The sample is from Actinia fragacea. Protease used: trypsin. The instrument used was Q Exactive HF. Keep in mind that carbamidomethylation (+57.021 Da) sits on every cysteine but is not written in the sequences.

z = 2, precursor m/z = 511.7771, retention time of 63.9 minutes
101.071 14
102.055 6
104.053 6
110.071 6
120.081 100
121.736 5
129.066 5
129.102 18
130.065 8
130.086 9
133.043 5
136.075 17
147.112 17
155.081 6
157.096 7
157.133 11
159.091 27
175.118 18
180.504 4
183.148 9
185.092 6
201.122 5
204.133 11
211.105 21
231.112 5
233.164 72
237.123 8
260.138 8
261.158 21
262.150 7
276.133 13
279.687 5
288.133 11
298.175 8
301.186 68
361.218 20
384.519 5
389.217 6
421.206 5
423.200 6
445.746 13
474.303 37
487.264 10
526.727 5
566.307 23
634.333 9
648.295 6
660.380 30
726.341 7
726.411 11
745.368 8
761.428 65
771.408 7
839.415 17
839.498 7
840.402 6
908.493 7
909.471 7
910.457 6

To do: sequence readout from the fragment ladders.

The precursor m/z of 511.7771 at charge 2+ translates to a neutral mass of 1021.540 Da.

y series (read from the C-terminus; start 19.018, water plus a proton):
y1 147.112: +128.094 = K
y2 204.133: +57.021 = G
y3 301.186: +97.053 = P
y4 487.264: +186.078 = W
y5 634.333: +147.069 = F
Spacing between the final y ion and MH+: 388.21 = an unassigned stretch

b series | from N-terminus | start H+ (1.007):
b2 261.158: +260.151 = a gap (could be F + L/I, in either order)
b3 389.217: +128.059 = Q

The steps fix {260.151}QFWPGK, where a mass stands for residues that they leave open.

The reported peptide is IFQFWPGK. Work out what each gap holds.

IF weighs 260.152, for the gap of 260.151.
Its calculated mass is 1021.539 Da, and the precursor gives 1021.540.

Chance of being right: 0.99
Ion assignments: 147.112: y1; 204.133: y2; 301.186: y3; 487.264: y4; 634.333: y5; 261.158: b2; 389.217: b3; 129.102: y1-H2O; 130.086: y1-NH3; 745.368: y6-NH3; 233.164: a2; 361.218: a3; 155.081: internal-PG; 276.133: internal-FQ; 423.200: internal-FQF; 101.071: immonium Q; 120.081: immonium F; 159.091: immonium W